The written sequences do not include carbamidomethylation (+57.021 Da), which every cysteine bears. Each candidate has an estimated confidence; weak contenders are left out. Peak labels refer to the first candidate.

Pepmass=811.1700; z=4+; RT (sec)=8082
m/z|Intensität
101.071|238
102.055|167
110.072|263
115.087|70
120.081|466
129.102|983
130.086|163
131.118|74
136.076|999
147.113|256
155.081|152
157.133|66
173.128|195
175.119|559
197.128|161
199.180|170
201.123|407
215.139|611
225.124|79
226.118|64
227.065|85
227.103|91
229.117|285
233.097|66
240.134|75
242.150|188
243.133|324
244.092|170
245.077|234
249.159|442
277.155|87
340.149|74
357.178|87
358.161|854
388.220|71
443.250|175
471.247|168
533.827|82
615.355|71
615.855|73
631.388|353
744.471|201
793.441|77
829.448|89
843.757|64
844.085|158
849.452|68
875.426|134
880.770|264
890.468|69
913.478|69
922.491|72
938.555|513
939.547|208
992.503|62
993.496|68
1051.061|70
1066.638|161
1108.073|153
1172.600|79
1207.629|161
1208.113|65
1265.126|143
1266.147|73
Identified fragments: 175.119 y1 +R; 631.388 y6; 744.471 y7 +L; 938.555 y9 +GH; 1066.638 y10 +K; 533.827 y10++; 615.355 y11++ +Y; 793.441 y14++ +LNE; 1108.073 y19++; 1207.629 y21++ +AQ; 1265.126 y22++ +D; 843.757 y22+++; 243.133 b2 +LE; 358.161 b3 +D; 471.247 b4 +L; 913.478 y16-NH3++; 225.124 b2-H2O; 340.149 b3-H2O; 215.139 a2; 443.250 a4; 173.128 int LS-CO; 201.123 int LS; 227.065 int ED-H2O; 229.117 int DL; 242.150 int LQ; 244.092 int QD; 245.077 int ED; 357.178 int LQD; 101.071 Q immonium; 102.055 E immonium; 110.072 H immonium; 136.076 Y immonium; 615.855 y11++ isotope; 844.085 y22+++ isotope
Candidates:
1. LEDLLQDAQDEKEQLNEYKGHLSGLAKR selected as M+1 - 0.90
PTMs: none
Chemical formula: C139H226N40O49
Calculated mass: 3239.6422 Da
Intensity explained: 64%
Protein's organism: Homo sapiens
Measured neutral mass: 3240.651 Da (M+1 peak)

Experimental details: The material is from Homo sapiens. Proteome profiling of primary human endothelial cells and fibroblasts activated with interleukin 1-beta, fractionated into secreted, cytoplasmic and nuclear proteins and quantified label-free. This dataset holds the nuclear protein fraction of untreated (control) normal human dermal fibroblasts. The sample: material: primary fibroblasts; treatment: untreated control; extract: nuclear protein fraction; method: LC-MS/MS Q Exactive, data-dependent, label-free. Proteolytic enzyme: trypsin. Which fragmentation method? HCD.